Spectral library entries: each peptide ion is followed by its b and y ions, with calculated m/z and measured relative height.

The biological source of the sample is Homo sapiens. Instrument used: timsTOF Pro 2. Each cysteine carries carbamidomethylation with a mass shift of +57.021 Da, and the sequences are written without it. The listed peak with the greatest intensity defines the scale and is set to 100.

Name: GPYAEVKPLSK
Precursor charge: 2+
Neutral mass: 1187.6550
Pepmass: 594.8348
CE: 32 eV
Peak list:
318.145 ; intensité 18 b3
347.229 ; intensité 56 y3
389.182 ; intensité 68 b4
444.282 ; intensité 51 y4
518.225 ; intensité 32 b5
572.377 ; intensité 66 y5
617.293 ; intensité 32 b6
671.445 ; intensité 48 y6
745.388 ; intensité 36 b7
800.488 ; intensité 100 y7
842.441 ; intensité 21 b8
871.525 ; intensité 95 y8
955.525 ; intensité 6 b9
1034.588 ; intensité 68 y9
1042.557 ; intensité 12 b10
1131.641 ; intensité 6 y10

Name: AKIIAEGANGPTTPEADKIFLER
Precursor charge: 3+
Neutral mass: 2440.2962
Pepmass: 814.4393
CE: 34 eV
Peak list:
426.307 ; intensité 20 b4
496.282 ; intensité 28 y8++
497.345 ; intensité 8 b5
562.309 ; intensité 72 b12++
564.314 ; intensité 30 y4
609.330 ; intensité 40 y10++
626.387 ; intensité 33 b6
659.854 ; intensité 33 y11++
677.398 ; intensité 30 y5
683.409 ; intensité 55 b7
758.904 ; intensité 46 y13++
787.415 ; intensité 100 y14++
805.493 ; intensité 50 y6
868.489 ; intensité 32 b9
879.955 ; intensité 36 y16++
908.465 ; intensité 62 y17++
920.520 ; intensité 34 y7
925.510 ; intensité 16 b10
972.987 ; intensité 36 y18++
991.557 ; intensité 32 y8
1008.505 ; intensité 82 y19++
1065.047 ; intensité 85 y20++
1121.589 ; intensité 42 y21++
1123.611 ; intensité 26 b12
1185.637 ; intensité 23 y22++
1217.652 ; intensité 20 y10
1224.658 ; intensité 57 b13

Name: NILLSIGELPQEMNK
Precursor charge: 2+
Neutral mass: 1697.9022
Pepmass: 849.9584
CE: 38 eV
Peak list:
228.134 ; intensité 78 b2
261.156 ; intensité 53 y2
341.218 ; intensité 67 b3
392.196 ; intensité 50 y3
454.302 ; intensité 56 b4
521.239 ; intensité 46 y4
541.334 ; intensité 92 b5
654.418 ; intensité 39 b6
711.440 ; intensité 20 b7
746.350 ; intensité 100 y6
840.483 ; intensité 39 b8
859.434 ; intensité 49 y7
953.567 ; intensité 53 b9
988.477 ; intensité 37 y8
1045.498 ; intensité 84 y9
1158.582 ; intensité 39 y10
1245.614 ; intensité 10 y11
1307.721 ; intensité 42 b12
1358.698 ; intensité 41 y12
1471.782 ; intensité 8 y13
1552.804 ; intensité 41 b14